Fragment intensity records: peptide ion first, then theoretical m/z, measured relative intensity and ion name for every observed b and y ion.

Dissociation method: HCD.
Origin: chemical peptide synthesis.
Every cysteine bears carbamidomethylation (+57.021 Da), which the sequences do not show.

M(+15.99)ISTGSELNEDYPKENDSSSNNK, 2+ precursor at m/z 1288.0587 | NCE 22
261.1267 11 b2
261.1557 13 y2
375.1987 8 y3
636.2947 84 y6
722.3026 19 b7
835.3866 17 b8
865.3646 20 y8
994.4072 12 y9
1063.9591 21 y19++
1078.4722 14 b10
1114.4829 9 y20++
1157.9989 46 y21++
1193.4990 78 b11
1219.5549 100 y11
1356.5624 37 b12
1382.6183 93 y12
1740.7307 10 y15
1939.8226 11 b17

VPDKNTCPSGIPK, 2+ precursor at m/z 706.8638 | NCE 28
147.1128 9 y1
197.1284 4 b2
244.1656 100 y2
312.1554 3 b3
440.2504 3 b4
551.2897 4 y10++
585.2846 3 b11++
598.3559 14 y6
608.8032 10 y11++
655.3409 3 b6
657.3295 76 y12++
859.4342 10 y8
973.4772 18 y9
1169.5619 65 b11
1216.5990 5 y11

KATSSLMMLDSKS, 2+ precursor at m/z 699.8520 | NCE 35
106.0499 14 y1
200.1394 58 b2
234.1448 85 y2
301.1870 25 b3
321.1768 100 y3
388.2191 18 b4
436.2038 49 y4
549.2878 34 y5
588.3351 40 b6
680.3284 34 y6
719.3756 91 b7
811.3688 27 y7
850.4161 64 b8
924.4529 15 y8
963.5002 33 b9
1011.4849 13 y9
1078.5271 57 b10
1098.5170 17 y10
1165.5592 23 b11
1199.5647 35 y11
1270.6018 14 y12

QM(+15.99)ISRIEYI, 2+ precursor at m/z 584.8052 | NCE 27
132.1019 97 y1
276.1013 39 b2
295.1652 77 y2
519.2579 80 b8++
780.4250 54 y6
874.4451 69 b7
893.5091 100 y7
1037.5084 34 b8

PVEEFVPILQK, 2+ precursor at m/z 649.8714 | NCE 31
147.1128 23 y1
197.1284 75 b2
275.1714 16 y2
326.1711 37 b3
388.2554 20 y3
455.2137 28 b4
598.3923 100 y5
602.2820 24 b5
697.4607 19 y6
701.3505 27 b6
798.4033 5 b7
844.5291 25 y7
911.4873 7 b8
973.5717 25 y8
1102.6143 66 y9
1201.6827 11 y10

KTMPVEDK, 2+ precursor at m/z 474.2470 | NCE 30
147.1128 28 y1
262.1397 32 y2
361.1904 8 b3
391.1823 12 y3
587.3035 100 y5
718.3440 55 y6
819.3917 86 y7

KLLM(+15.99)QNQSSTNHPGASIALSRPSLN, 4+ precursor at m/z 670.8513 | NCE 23
133.0608 61 y1
246.1448 4 y2
355.2704 4 b3
372.7073 5 b6++
393.7271 16 y7++
429.2456 11 y8++
430.2296 27 y4
436.7366 13 b7++
480.2526 6 b8++
570.9458 6 b16+++
586.3307 15 y5
608.6404 3 b17+++
630.3643 3 b5
632.3195 9 b18+++
673.3628 100 y6
699.8433 7 b12++
744.4073 4 b6
751.0586 51 b21+++
786.4468 65 y7
812.3990 20 b15++
812.4202 20 b23+++
813.7397 5 y23+++
817.9341 6 y16++
850.1149 86 b24+++
851.4344 13 y24+++
855.9150 82 b16++
857.4839 33 y8
861.4501 14 y17++
904.9661 21 y18++
912.4571 72 b17++
947.9756 91 b18++
1004.5176 9 b19++

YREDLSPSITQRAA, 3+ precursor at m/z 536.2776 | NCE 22
161.0921 2 y2
223.1295 1 y4++
273.6534 9 y5++
317.1932 5 y3
320.1717 1 b2
330.1954 4 y6++
339.1663 1 b5++
382.6823 10 b6++
422.2378 100 y8++
431.2087 8 b7++
445.2518 14 y4
474.7247 10 b8++
531.2667 7 b9++
546.2994 51 y5
564.2413 2 b4
581.7906 7 b10++
659.3835 16 y6
677.3253 11 b5
723.8704 3 b12++
764.3574 55 b6
843.4683 10 y8
948.4421 10 b8
1061.5262 4 b9

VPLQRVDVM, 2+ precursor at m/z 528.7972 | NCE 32
150.0583 27 y1
197.1284 21 b2
249.1267 9 y2
310.2125 6 b3
404.7374 33 b7++
479.2629 100 y8++
594.3722 5 b5
619.3232 11 y5
747.3818 52 y6
808.4676 31 b7
860.4658 68 y7
907.5359 5 b8
957.5186 48 y8